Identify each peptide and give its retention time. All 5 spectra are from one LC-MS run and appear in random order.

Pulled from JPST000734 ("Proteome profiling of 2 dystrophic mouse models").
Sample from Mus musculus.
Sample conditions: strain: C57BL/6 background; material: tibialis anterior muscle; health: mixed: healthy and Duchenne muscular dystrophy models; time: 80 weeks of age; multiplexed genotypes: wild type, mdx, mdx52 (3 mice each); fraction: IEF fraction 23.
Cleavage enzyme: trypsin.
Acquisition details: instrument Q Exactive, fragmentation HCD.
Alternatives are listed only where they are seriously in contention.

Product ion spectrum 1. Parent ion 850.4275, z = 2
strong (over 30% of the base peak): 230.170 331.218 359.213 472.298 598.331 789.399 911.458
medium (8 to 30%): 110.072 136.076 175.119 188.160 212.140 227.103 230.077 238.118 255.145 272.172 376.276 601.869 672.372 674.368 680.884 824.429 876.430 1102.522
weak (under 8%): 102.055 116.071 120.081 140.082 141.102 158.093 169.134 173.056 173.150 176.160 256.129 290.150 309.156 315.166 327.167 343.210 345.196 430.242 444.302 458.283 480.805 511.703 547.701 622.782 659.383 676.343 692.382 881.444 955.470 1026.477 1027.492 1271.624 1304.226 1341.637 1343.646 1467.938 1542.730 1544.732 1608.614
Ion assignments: {"y1": 175.119, "y2": 272.172, "y3": 343.210, "y4": 430.242, "y6": 598.331, "y8": 824.429, "y9": 911.458, "y10": 1026.477, "y12": 1341.637, "b1": 359.213, "b2": 472.298, "b3": 674.368, "b4": 789.399, "b5": 876.430, "b7": 1102.522, "y1-NH3": 158.093, "y2-NH3": 255.145, "b6-H2O": 955.470, "a1": 331.218, "a2": 444.302, "internal-PE": 227.103, "internal-PAS-H2O": 238.118, "internal-PAS": 256.129, "internal-PASA": 327.167, "immonium E": 102.055, "cleaved tag": 230.170}
Proposed sequence: (+229.16)-ELW(+15.99)DSPEPASAPR
Match probability: 90%
Retention time: 38.0 min

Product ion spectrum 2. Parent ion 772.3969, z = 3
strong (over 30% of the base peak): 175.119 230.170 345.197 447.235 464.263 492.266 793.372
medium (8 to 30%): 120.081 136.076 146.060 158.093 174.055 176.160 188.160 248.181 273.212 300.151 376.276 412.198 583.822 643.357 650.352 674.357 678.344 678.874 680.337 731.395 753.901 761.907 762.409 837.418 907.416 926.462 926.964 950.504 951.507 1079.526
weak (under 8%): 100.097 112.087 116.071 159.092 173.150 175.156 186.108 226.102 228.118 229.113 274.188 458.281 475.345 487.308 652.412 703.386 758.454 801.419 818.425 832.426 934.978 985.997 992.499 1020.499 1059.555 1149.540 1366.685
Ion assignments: {"y1": 175.119, "y2": 274.188, "y3": 464.263, "y5": 680.337, "y7++": 583.822, "y10++": 761.907, "y13++": 985.997, "b1": 345.197, "b2": 492.266, "b3": 678.344, "b4": 793.372, "b5": 907.416, "b6": 1020.499, "b7": 1149.540, "b8++": 753.901, "b9++": 818.425, "b11++": 926.462, "y1-NH3": 158.093, "y3-NH3": 447.235, "a3": 650.352, "a6": 992.499, "internal-EK(+229.16)": 487.308, "internal-K(+229.16)ETD": 703.386, "immonium R-NH3": 112.087, "immonium F": 120.081, "immonium W": 159.092, "cleaved tag": 230.170, "y10++ M+1": 762.409, "b11++ M+1": 926.964}
Proposed sequence: (+229.16)-DFWDNLEK(+229.16)ETDW(+3.99)VR
Match probability: 90%
Retention time: 54.7 min

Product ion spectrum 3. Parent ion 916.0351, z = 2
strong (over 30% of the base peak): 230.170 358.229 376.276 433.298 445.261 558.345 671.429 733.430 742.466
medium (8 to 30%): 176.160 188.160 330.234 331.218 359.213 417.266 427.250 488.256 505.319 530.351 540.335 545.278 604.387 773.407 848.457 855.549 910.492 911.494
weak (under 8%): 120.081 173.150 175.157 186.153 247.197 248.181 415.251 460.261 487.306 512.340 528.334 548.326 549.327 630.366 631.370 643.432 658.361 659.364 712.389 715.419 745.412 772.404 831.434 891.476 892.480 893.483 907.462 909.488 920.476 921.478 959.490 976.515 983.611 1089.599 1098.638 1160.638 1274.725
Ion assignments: {"y1": 376.276, "y2": 505.319, "y3": 604.387, "y4": 733.430, "y5": 848.457, "y6": 976.515, "y7": 1089.599, "y8": 1160.638, "b1": 358.229, "b2": 445.261, "b3": 558.345, "b4": 671.429, "b5": 742.466, "b6": 855.549, "b7": 983.611, "b8": 1098.638, "y2-H2O": 487.306, "y4-H2O": 715.419, "y5-NH3": 831.434, "y6-NH3": 959.490, "b2-H2O": 427.250, "b3-H2O": 540.335, "a1": 330.234, "a2": 417.266, "a3": 530.351, "a4": 643.432, "cleaved tag": 230.170}
Proposed sequence: (+229.16)-QSILAIQN(+0.98)EVEK(+229.16)
Match probability: 99%
Retention time: 46.6 min

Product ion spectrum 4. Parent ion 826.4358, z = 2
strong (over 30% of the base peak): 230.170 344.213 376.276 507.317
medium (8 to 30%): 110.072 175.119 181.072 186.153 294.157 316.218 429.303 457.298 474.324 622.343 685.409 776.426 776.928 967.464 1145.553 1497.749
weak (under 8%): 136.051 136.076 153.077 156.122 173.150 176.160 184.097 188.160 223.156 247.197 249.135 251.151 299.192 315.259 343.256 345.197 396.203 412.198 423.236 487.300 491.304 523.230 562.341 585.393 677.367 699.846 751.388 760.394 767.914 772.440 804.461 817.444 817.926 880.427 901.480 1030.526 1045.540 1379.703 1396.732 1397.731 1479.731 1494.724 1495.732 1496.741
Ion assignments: {"y1": 376.276, "y2": 507.317, "y3": 622.343, "y4": 751.388, "y5": 880.427, "y6": 967.464, "b1": 344.213, "b2": 457.298, "b3": 685.409, "b4": 772.440, "b5": 901.480, "b6": 1030.526, "b7": 1145.553, "a1": 316.218, "a2": 429.303, "parent-NH3++": 817.926, "cleaved tag": 230.170}
Proposed sequence: (+229.16)-NLK(+100.02)SEEDMK(+229.16)
Match probability: 90%
Retention time: 34.0 min

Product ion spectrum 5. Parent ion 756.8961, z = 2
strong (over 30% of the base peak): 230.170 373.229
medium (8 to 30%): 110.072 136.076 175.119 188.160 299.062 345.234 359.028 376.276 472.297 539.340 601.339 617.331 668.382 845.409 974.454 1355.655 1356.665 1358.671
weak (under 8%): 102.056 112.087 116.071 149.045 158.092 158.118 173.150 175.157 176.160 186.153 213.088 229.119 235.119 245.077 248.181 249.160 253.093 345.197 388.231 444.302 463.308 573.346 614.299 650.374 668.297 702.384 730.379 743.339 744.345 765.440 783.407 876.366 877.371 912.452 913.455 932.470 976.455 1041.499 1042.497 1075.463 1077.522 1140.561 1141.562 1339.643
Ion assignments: {"y1": 376.276, "y2": 539.340, "y3": 668.382, "y4": 783.407, "y5": 912.452, "y6": 1041.499, "y7": 1140.561, "b1": 373.229, "b2": 472.297, "b3": 601.339, "b4": 730.379, "b5": 845.409, "b6": 974.454, "y3-H2O": 650.374, "a1": 345.234, "a2": 444.302, "a3": 573.346, "a4": 702.384, "internal-VE": 229.119, "internal-ED": 245.077, "immonium E": 102.056, "immonium Y": 136.076, "cleaved tag": 230.170, "y6 M+1": 1042.497, "y7 M+1": 1141.562}
Proposed sequence: (+229.16)-E(+14.02)VEEDEYK(+229.16)
Match probability: 90%
Retention time: 31.0 min